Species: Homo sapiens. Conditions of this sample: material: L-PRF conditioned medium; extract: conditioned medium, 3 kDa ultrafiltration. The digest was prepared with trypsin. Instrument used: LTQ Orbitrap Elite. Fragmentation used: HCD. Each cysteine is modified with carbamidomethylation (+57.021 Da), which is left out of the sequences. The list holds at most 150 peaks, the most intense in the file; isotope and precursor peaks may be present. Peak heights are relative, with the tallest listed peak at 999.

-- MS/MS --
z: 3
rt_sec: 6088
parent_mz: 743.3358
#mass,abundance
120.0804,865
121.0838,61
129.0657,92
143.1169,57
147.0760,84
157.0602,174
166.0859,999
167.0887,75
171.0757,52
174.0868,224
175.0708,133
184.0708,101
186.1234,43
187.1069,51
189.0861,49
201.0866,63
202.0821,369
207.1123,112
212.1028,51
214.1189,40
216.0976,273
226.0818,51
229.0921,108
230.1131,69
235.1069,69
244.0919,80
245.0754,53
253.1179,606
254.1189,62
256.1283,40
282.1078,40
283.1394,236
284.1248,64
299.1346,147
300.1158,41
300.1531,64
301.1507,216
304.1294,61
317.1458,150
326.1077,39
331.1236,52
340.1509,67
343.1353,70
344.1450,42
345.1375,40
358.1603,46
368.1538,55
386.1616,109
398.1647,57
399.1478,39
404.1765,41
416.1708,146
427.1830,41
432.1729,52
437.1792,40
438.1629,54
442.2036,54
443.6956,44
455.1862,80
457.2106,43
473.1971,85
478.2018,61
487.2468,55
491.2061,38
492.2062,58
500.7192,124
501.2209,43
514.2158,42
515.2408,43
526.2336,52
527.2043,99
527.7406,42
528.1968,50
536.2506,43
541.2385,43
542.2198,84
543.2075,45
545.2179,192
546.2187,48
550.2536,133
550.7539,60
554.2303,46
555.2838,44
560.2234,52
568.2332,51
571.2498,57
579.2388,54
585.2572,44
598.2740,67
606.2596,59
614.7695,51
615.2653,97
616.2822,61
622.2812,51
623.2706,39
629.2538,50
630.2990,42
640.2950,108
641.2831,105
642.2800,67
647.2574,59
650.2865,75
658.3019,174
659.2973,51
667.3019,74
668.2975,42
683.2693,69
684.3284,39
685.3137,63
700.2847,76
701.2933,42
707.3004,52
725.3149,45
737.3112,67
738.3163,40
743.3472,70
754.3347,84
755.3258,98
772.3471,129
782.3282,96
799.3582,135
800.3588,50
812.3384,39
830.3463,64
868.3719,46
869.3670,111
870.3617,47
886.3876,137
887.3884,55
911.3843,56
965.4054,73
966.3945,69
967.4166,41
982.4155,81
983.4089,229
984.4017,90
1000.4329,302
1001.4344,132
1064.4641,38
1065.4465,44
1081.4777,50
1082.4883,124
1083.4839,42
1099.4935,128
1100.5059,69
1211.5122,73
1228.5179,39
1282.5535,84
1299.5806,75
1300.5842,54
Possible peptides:
  NSVDELNNNVEAVSQTSSSSF [99%]
Modifications: none
Molecular formula: C90H142N26O40
Calculated mass: 2226.9877 Da
Share of listed intensity explained: 64%
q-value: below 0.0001
Source protein: Fibrinogen beta chain (FGB, P02675)
Organism: Homo sapiens
Precursor neutral mass: 2226.986 Da
Peaks accounted for:
| m/z | ion |
|---|---|
| 120.0804 | imm F |
| 121.0838 | imm F isotope |
| 147.0760 | SS-CO internal |
| 157.0602 | SS-H2O internal |
| 166.0859 | y1 |
| 167.0887 | y1 isotope |
| 171.0757 | TS-H2O internal |
| 174.0868 | a2 |
| 175.0708 | SS internal |
| 184.0708 | b2-H2O |
| 186.1234 | NV-CO internal |
| 187.1069 | SV internal |
| 189.0861 | TS internal |
| 201.0866 | EA internal |
| 202.0821 | b2 |
| 212.1028 | QT-H2O internal |
| 214.1189 | NV internal |
| 216.0976 | SQ internal |
| 229.0921 | NN internal |
| 230.1131 | QT internal |
| 235.1069 | y2-H2O |
| 245.0754 | DE internal |
| 253.1179 | y2 |
| 254.1189 | y2 isotope |
| 283.1394 | b3-H2O |
| 284.1248 | b3-NH3 |
| 299.1346 | SQT-H2O internal |
| 300.1531 | VEA internal |
| 301.1507 | b3 |
| 317.1458 | SQT internal |
| 340.1509 | y3 |
| 343.1353 | NNN internal |
| 344.1450 | VDE internal |
| 358.1603 | DEL internal |
| 398.1647 | b4-H2O |
| 399.1478 | b4-NH3 |
| 404.1765 | SQTS internal |
| 427.1830 | y4 |
| 442.2036 | NNNV internal |
| 514.2158 | y5 |
| 527.2043 | b5-H2O |
| 528.1968 | b5-NH3 |
| 545.2179 | b5 |
| 546.2187 | b5 isotope |
| 615.2653 | y6 |
| 640.2950 | b6-H2O |
| 641.2831 | b6-NH3 |
| 658.3019 | b6 |
| 725.3149 | y7-H2O |
| 754.3347 | b7-H2O |
| 755.3258 | b7-NH3 |
| 772.3471 | b7 |
| 812.3384 | y8-H2O |
| 830.3463 | y8 |
| 868.3719 | b8-H2O |
| 869.3670 | b8-NH3 |
| 886.3876 | b8 |
| 887.3884 | b8 isotope |
| 982.4155 | b9-H2O |
| 983.4089 | b9-NH3 |
| 1000.4329 | b9 |
| 1001.4344 | b9 isotope |
| 1099.4935 | b10 |
| 1100.5059 | b10 isotope |
| 1211.5122 | b11-NH3 |
| 1282.5535 | b12-NH3 |
| 1299.5806 | b12 |
| 1300.5842 | b12 isotope |